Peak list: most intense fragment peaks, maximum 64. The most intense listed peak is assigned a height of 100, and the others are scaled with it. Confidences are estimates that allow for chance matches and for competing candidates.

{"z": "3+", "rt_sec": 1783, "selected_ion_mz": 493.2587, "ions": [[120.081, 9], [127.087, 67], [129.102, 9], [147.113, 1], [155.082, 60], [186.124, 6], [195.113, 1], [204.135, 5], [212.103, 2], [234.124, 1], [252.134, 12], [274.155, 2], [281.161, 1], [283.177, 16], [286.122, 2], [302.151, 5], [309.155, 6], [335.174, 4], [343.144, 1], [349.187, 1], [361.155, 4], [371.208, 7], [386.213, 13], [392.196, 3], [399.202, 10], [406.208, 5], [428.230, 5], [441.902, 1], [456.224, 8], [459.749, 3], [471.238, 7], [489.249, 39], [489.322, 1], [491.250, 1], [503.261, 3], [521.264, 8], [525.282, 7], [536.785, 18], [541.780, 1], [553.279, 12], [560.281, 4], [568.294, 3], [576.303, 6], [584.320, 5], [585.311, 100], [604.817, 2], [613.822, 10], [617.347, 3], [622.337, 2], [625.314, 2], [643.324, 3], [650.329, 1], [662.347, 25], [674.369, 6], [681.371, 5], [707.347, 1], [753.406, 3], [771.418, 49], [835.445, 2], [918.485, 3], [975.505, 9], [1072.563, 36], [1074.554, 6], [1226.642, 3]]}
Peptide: GPPGPPGFPGKPGMGK 0.99
Molecular formula: C68H104N18O17S; Calculated monoisotopic mass: 1476.7548 Da; Organism: Homo sapiens; Neutral mass: 1476.754 Da
Ions assigned:
- 120.081: F immonium
- 127.087: a2
- 129.102: y1-18
- 147.113: y1
- 155.082: b2
- 186.124: y2-18
- 195.113: int(PP)
- 204.135: y2
- 234.124: b3-18
- 252.134: b3
- 281.161: a4
- 283.177: int(PGK)
- 286.122: int(PGM)
- 302.151: int(PGF)
- 309.155: b4
- 335.174: y3
- 343.144: int(PGMG)
- 349.187: int(PPGP)
- 386.213: y8(2+)
- 392.196: y4
- 399.202: int(PPGF)
- 406.208: b5
- 441.902: y14(3+)
- 456.224: int(PGFPG)
- 459.749: y9(2+)
- 489.249: y5
- 503.261: b6
- 536.785: y11(2+)
- 553.279: int(PGPPGF)
- 560.281: b7
- 568.294: int(PGKPGM)
- 584.320: int(PGFPGK)
- 585.311: y12(2+)
- 613.822: y13(2+)
- 617.347: y6
- 662.347: y14(2+)
- 674.369: y7
- 707.347: b8
- 771.418: y8
- 918.485: y9
- 975.505: y10
- 1072.563: y11
- 1226.642: y13

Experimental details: Organism: Homo sapiens. The protein sample was treated with trypsin for digestion. Dissociation method: HCD.